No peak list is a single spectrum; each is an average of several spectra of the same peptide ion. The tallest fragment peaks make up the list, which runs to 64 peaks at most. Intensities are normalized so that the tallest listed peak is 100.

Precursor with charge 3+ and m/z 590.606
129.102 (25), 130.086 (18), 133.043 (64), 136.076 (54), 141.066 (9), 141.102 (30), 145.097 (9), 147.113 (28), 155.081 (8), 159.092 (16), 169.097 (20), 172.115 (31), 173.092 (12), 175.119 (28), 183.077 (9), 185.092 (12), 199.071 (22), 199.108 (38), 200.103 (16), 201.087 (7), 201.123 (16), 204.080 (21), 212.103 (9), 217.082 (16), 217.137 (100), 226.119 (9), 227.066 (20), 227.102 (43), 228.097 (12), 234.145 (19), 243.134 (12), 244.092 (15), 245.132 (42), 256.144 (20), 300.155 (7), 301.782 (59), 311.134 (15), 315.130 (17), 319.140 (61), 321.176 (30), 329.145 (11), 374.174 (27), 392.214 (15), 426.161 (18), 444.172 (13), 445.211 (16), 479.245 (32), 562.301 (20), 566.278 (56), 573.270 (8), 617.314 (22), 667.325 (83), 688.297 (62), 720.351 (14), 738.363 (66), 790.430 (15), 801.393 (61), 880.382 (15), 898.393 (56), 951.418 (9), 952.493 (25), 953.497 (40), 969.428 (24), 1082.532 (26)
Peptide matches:
#1 MLEAQDLAC[Carbamidomethyl]ATSSASSK - high
Chemical formula: C70H120N20O29S2 | Monoisotopic mass: 1768.7972 Da | Intensity explained: 55% | Backbone bonds with an ion: 15 of 16
Fragment assignments:
129.102,y1-H2O
130.086,y1-NH3
133.043,Imm-C(cam)
145.097,AT-CO internal
147.113,y1
155.081,AT-H2O internal
173.092,AT internal
183.077,EA-H2O internal
200.103,AQ internal
201.087,EA internal
217.137,a2
234.145,y2
243.134,LE internal
244.092,QD internal
245.132,b2
300.155,DLA internal
311.134,EAQ-H2O internal
315.130,AQD internal
321.176,y3
329.145,EAQ internal
374.174,b3
392.214,y4
444.172,EAQD internal
445.211,b4
479.245,y5
566.278,y6
573.270,b5
667.325,y7
688.297,b6
720.351,y8-H2O
738.363,y8
880.382,y9-H2O
898.393,y9
951.418,y10-H2O
969.428,y10

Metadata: The sample comes from Escherichia coli. Precursor fragmentation: HCD.